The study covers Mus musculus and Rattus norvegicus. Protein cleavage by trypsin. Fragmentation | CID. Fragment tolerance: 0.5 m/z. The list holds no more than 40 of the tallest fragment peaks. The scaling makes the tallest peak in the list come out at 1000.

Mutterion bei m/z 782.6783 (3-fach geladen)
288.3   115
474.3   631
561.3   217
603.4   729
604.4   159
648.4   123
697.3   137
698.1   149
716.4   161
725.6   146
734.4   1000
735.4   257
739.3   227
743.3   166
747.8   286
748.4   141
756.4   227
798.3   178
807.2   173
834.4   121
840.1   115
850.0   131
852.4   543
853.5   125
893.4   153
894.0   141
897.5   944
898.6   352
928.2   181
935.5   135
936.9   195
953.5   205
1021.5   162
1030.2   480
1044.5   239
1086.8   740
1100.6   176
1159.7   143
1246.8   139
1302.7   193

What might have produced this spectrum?
LSC[+57.0215]EASGFTFSDFYMEWIR (secure)

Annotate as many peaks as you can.
288.3 (y2); 474.3 (y3); 561.3 (b5); 603.4 (y4); 604.4 (y4 13C); 648.4 (b6); 697.3 (y10 2+); 716.4 (b13-H2O 2+ or y5-H2O); 725.6 (b13 2+); 734.4 (y5); 735.4 (y5 13C); 747.8 (y11 2+); 807.2 (b14 2+); 834.4 (b8-H2O); 850.0 (y13 2+); 852.4 (b8); 853.5 (b8 13C); 893.4 (y14 2+); 897.5 (y6); 898.6 (y6 13C); 928.2 (b16-H2O 2+); 936.9 (b16 2+); 953.5 (b9); 1030.2 (b17 2+); 1044.5 (y7); 1086.8 (b18 2+); 1100.6 (b10); 1159.7 (y8); 1302.7 (b12)

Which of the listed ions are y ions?
y2, y3, y4, y5, y6, y7, y8, y10, y11, y13 and y14.

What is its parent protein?
Ig-like domain-containing protein (ENSRNOG00000065040, A0A8I6A7R6, Rattus norvegicus), residues 39 to 57; number of other genes with the same peptide: 1.